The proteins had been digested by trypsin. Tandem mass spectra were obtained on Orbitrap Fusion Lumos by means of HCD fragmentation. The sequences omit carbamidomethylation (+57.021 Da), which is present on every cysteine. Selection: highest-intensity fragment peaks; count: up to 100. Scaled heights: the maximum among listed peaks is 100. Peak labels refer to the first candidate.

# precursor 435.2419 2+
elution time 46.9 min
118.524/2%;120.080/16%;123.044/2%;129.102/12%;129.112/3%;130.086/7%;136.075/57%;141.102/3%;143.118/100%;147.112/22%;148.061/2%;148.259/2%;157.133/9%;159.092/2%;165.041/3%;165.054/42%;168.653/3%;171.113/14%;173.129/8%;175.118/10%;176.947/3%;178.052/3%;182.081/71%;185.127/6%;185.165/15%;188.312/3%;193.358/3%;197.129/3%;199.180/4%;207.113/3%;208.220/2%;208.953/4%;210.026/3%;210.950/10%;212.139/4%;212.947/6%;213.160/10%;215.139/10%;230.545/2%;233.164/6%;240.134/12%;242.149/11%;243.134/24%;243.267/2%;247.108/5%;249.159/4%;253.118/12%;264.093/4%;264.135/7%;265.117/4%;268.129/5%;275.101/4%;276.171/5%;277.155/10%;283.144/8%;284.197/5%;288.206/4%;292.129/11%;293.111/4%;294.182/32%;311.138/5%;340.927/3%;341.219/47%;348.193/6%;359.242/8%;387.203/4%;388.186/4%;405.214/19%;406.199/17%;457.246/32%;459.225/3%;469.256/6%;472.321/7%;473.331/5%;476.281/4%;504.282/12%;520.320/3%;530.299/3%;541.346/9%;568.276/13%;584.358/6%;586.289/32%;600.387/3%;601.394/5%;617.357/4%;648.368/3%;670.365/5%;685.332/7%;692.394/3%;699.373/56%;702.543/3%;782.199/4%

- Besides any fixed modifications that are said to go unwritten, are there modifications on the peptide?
  None.

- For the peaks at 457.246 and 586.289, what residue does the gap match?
  A difference of 129.043 is observed; it matches glutamate (E), residue mass 129.043.

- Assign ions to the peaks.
  147.112 -> y1, 294.182 -> y2, 457.246 -> y3, 586.289 -> y4, 699.373 -> y5, 171.113 -> b2, 284.197 -> b3, 129.102 -> y1-18, 130.086 -> y1-17, 276.171 -> y2-18, 277.155 -> y2-17, 568.276 -> y4-18, 143.118 -> a2, 388.186 -> int(LEY-18), 406.199 -> int(LEY), 120.080 -> immonium F, 136.075 -> immonium Y

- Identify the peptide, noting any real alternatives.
  GLLEYFK [0.98]

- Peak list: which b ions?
  b2 and b3.